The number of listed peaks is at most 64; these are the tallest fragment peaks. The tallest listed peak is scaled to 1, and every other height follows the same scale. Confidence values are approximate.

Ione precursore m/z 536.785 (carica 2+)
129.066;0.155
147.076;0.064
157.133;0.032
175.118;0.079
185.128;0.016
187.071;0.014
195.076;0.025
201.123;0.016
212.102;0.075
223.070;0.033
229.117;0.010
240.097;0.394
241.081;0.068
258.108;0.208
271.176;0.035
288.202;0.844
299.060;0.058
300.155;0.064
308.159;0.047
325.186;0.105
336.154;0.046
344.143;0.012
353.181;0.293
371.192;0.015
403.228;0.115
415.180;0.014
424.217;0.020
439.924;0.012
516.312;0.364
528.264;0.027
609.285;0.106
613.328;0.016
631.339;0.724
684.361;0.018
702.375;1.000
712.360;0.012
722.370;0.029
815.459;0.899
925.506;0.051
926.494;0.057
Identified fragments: 175.118: y1 +R, 288.202: y2 +L, 403.228: y3 +D, 516.312: y4 +L, 631.339: y5 +D, 702.375: y6 +A, 815.459: y7 +L, 258.108: b2 +EQ, 371.192: b3 +L, 271.176: y2-17, 613.328: y5-18, 684.361: y6-18, 925.506: y8-18, 926.494: y8-17, 240.097: b2-18, 241.081: b2-17, 353.181: b3-18, 424.217: b4-18, 157.133: internal LA-28, 185.128: internal LA, 187.071: internal AD, 201.123: internal DL-28, 229.117: internal DL, 300.155: internal LAD, 344.143: internal DLD, 415.180: internal ADLD
Interpretation: EQLADLDLR - 99%
Mods: none | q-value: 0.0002

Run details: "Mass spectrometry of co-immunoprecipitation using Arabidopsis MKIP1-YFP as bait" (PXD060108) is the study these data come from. Sampled organism(s): Arabidopsis thaliana. Sample conditions: strain: Col-0; extract: anti-YFP co-immunoprecipitate. Enzyme used for proteolysis: trypsin. Recorded on Q Exactive. Processing: isotope clusters collapsed and converted to charge 1; other peaks left as measured.